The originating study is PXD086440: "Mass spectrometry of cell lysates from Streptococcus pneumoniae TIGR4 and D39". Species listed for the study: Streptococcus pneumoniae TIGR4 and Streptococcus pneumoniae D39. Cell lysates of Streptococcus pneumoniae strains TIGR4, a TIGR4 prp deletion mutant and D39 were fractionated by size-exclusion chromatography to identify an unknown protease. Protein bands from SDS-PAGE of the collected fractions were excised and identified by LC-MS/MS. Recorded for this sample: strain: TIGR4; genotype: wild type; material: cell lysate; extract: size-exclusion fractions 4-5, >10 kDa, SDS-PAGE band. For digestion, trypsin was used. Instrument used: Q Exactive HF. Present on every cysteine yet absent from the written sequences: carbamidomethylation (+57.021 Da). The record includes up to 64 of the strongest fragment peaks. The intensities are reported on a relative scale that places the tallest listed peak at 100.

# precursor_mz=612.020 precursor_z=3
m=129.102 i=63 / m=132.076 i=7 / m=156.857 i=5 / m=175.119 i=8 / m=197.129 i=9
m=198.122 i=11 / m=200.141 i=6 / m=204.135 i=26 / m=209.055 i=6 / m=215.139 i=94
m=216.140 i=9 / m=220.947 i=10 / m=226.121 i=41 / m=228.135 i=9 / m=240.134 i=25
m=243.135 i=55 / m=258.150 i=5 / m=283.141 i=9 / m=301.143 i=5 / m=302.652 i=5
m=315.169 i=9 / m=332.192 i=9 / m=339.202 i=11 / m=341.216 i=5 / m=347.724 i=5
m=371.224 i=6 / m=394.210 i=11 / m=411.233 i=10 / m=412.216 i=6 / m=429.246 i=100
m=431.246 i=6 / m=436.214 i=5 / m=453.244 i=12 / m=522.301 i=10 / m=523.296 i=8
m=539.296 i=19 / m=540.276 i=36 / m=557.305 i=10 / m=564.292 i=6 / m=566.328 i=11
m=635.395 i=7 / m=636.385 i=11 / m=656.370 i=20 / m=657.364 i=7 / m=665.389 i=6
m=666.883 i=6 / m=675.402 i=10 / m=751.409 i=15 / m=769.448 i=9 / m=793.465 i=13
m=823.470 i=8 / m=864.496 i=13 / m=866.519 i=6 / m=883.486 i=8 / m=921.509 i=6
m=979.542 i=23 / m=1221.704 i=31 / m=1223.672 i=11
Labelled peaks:
204.135	y2
332.192	y3
429.246	y4
557.305	y5
656.370	y6
769.448	y7
883.486	y8
1221.704	y11
675.402	y12 2+
243.135	b2
129.102	y1-H2O
315.169	y3-NH3
411.233	y4-H2O
412.216	y4-NH3
540.276	y5-NH3
979.542	y9-NH3
666.883	y12-NH3 2+
215.139	a2
198.122	internal PQ-CO
200.141	internal LN-CO
226.121	internal PQ
228.135	internal LN
283.141	internal PQG
339.202	internal PQL
341.216	internal LNL
453.244	internal PQLN
566.328	internal PQLNL
Likeliest peptide: IELEKPQLNLVQPQGK
Estimated confidence: very strong, 99%
Competing matches: none
Mods: none | Elemental formula: C82H140N22O25 | Explained intensity: 70% | Bond coverage: 10 of 15 | Species: Streptococcus pneumoniae | Neutral mass: 1833.038 Da | Stretches of unproven order: I1-E2, L3-E4, P6-L8, G15-K16